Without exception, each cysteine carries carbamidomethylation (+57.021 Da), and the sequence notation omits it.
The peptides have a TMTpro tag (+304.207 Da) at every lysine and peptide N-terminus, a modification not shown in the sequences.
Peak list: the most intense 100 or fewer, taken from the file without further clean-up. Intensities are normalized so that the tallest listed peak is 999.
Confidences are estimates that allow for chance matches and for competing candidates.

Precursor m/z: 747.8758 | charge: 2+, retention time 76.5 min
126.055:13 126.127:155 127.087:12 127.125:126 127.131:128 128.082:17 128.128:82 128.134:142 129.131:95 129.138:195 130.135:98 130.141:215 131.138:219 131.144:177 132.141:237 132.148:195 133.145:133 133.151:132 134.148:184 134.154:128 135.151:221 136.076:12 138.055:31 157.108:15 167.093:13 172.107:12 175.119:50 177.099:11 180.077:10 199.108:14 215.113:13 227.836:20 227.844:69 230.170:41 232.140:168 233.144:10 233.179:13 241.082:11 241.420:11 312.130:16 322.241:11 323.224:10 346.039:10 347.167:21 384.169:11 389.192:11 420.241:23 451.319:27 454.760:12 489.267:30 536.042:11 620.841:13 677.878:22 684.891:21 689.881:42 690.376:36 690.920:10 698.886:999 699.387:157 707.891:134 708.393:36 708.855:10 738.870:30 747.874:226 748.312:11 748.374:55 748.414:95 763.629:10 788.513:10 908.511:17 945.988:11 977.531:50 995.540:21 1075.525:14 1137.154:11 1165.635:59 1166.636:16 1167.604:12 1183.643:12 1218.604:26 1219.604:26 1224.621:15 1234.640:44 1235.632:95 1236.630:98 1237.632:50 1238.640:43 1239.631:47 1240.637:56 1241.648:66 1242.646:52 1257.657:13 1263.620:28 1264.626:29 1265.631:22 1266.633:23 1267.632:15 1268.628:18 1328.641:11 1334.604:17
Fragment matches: 175.119 y1+, 232.140 y2+, 347.167 y3+, 908.511 y5+, 454.760 y5++, 420.241 b1+, 1263.620 b5+, 157.108 y1-H2O+, 215.113 y2-NH3+, 977.531 y6-H3PO4+, 489.267 b2-H3PO4+, 1165.635 b5-H3PO4+, 698.886 parent-H3PO4++, 738.870 parent-H2O++, 747.874 parent++, 126.127 tag reporter, 127.125 tag reporter, 127.131 tag reporter, 128.128 tag reporter, 128.134 tag reporter, 129.131 tag reporter, 129.138 tag reporter, 130.135 tag reporter, 130.141 tag reporter, 131.138 tag reporter, 131.144 tag reporter, 132.141 tag reporter, 132.148 tag reporter, 133.145 tag reporter, 133.151 tag reporter, 134.148 tag reporter, 134.154 tag reporter, 135.151 tag reporter, 233.144 y2+ M+1, 699.387 parent-H3PO4++ M+1, 748.374 parent++ M+1, 1166.636 b5-H3PO4+ M+1, 1264.626 b5+ M+1, 1265.631 b5+ M+2, 1266.633 b5+ M+3
Peptide call: DS(ph)KEDGR
Confidence: 98%
Formula: C46[13C]14H102N13[15N]4O24P; Calculated monoisotopic mass: 1493.7372 Da; Error: -0.1 ppm; Intensity explained: 75%; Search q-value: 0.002; Residues the ladder does not order: K3-E4

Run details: The analysed material came from Homo sapiens. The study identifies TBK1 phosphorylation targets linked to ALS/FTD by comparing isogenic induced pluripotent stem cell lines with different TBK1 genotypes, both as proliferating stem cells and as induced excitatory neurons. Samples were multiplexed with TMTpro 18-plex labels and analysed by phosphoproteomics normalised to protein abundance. Sample conditions: method: TMTpro 18-plex, Orbitrap HCD MS2. The peptides come from proteins digested with trypsin. The fragmentation method was HCD.